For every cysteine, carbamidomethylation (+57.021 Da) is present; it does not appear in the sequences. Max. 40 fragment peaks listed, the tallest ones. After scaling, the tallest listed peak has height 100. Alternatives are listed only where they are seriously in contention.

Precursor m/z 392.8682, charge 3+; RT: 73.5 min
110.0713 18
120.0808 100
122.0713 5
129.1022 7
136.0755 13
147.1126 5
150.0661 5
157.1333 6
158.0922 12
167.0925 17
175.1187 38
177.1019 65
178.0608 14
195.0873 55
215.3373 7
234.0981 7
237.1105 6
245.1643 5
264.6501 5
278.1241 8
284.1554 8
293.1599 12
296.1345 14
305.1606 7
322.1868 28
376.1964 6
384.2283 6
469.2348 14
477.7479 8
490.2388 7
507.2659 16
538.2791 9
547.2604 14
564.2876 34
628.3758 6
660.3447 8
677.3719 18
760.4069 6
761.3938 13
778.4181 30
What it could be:
1) GFGHTLGNAFR	secure
Modifications: none
Formula: C53H77N17O14
Matched intensity: 79%
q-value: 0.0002
Residues whose order the peaks leave open: G1-H4, N8-A9
Fragment matches:
110.0713 18 immonium H
120.0808 100 immonium F
122.0713 5 ?
129.1022 7 ?
136.0755 13 ?
147.1126 5 ?
150.0661 5 ?
157.1333 6 ?
158.0922 12 y1-NH3
167.0925 17 internal GH-CO
175.1187 38 y1
177.1019 65 a2
178.0608 14 ?
195.0873 55 internal GH
215.3373 7 ?
234.0981 7 ?
237.1105 6 ?
245.1643 5 ?
264.6501 5 ?
278.1241 8 internal GHT-H2O
284.1554 8 ?
293.1599 12 ?
296.1345 14 internal GHT
305.1606 7 y2-NH3
322.1868 28 y2
376.1964 6 y3-NH3
384.2283 6 ?
469.2348 14 ?
477.7479 8 y9-H2O++
490.2388 7 y4-NH3
507.2659 16 y4
538.2791 9 ?
547.2604 14 y5-NH3
564.2876 34 y5
628.3758 6 ?
660.3447 8 y6-NH3
677.3719 18 y6
760.4069 6 y7-H2O
761.3938 13 y7-NH3
778.4181 30 y7

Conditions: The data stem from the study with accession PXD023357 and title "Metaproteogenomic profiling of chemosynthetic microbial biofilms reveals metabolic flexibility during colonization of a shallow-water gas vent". Conditions of this sample: organism: microbial mat metagenome (Epsilon- and Gammaproteobacteria); material: filamentous microbial biofilm; setting: shallow-water marine gas vent, about 3 m depth; extract: total protein, Laemmli buffer and urea, in-gel trypsin digest; method: label-free nanoLC-MS/MS, C18, Q Exactive HF, data-dependent acquisition. The sample was digested using trypsin.